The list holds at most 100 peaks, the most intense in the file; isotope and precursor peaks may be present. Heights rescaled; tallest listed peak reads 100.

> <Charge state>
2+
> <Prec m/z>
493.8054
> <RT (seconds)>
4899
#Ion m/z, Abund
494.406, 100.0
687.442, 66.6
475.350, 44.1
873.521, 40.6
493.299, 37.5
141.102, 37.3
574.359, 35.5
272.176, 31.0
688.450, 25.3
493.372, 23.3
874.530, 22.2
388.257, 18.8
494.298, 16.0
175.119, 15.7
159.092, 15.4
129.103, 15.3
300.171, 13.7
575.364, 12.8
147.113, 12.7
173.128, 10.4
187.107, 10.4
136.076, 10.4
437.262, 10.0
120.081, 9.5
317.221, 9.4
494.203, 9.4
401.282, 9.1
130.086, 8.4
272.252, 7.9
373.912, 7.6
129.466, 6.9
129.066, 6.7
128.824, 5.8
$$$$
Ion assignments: 129.066 AG internal; 129.103 y1-H2O; 130.086 y1-NH3; 147.113 y1; 159.092 imm(W); 272.176 a2; 300.171 b2; 317.221 y3; 388.257 y4; 437.262 y7²⁺; 574.359 y5; 575.364 y5 M+1; 687.442 y6; 688.450 y6 M+1; 873.521 y7; 874.530 y7 M+1
Suggested sequence: IWLK[+58.0055]AGLK 75%
Measured neutral mass: 985.596 Da

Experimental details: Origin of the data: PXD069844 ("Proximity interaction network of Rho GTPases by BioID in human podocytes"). Sample: Homo sapiens. Proteolytic enzyme: trypsin. Acquisition was done on Orbitrap Fusion.